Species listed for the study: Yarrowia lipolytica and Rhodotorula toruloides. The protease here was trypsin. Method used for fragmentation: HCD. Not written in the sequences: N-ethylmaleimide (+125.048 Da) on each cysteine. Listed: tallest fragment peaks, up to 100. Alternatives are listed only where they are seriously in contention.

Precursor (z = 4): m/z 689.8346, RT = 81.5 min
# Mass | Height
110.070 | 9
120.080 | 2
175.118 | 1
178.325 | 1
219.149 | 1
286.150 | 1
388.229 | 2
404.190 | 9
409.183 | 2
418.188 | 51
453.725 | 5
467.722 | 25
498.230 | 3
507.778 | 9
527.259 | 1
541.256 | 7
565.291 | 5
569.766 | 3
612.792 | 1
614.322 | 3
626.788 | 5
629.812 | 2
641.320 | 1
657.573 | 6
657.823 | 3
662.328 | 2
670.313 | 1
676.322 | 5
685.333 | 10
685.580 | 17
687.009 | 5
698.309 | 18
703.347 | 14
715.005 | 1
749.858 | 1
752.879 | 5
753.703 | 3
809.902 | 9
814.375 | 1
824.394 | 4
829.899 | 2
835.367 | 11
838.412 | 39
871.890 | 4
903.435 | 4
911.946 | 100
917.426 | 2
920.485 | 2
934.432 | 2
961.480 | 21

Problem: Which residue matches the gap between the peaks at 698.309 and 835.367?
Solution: With a residue mass of 137.059, histidine (H) matches the gap of 137.058.

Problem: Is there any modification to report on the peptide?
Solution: No, there is none to report.

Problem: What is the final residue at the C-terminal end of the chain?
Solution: Arginine [R].

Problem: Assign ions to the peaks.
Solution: {"110.07": "imm(H)", "120.08": "imm(F)", "175.12": "y(1)+", "286.15": "b(2)+", "388.23": "y(3)+", "409.18": "b(7)-H2O++", "418.19": "b(7)++", "467.72": "b(8)++", "498.23": "b(4)+", "507.78": "y(8)++", "541.26": "b(9)++", "565.29": "y(9)++", "569.77": "b(10)++", "614.32": "y(5)+", "626.79": "b(11)++", "629.81": "y(10)++", "641.32": "y(16)+++", "657.57": "y(22)++++", "657.82": "y(22)++++ iso1", "670.31": "a(6)+", "676.32": "b(12)++", "685.33": "p-H2O++++", "685.58": "p-NH3++++", "687.01": "y(17)+++", "698.31": "b(6)+", "703.35": "y(11)++", "715.01": "b(18)+++", "749.86": "b(13)++", "752.88": "y(12)++", "753.70": "y(19)+++", "809.90": "y(13)++", "814.38": "b(14)++", "824.39": "y(21)+++", "829.90": "y(14)-NH3++", "835.37": "b(7)+", "838.41": "y(14)++", "871.89": "b(15)++", "903.44": "y(15)-NH3++", "911.95": "y(15)++", "934.43": "b(8)+", "961.48": "y(16)++"}

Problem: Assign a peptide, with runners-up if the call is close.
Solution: ERPDAEHVFGNVFEDMLRPEVNR, very high, 99%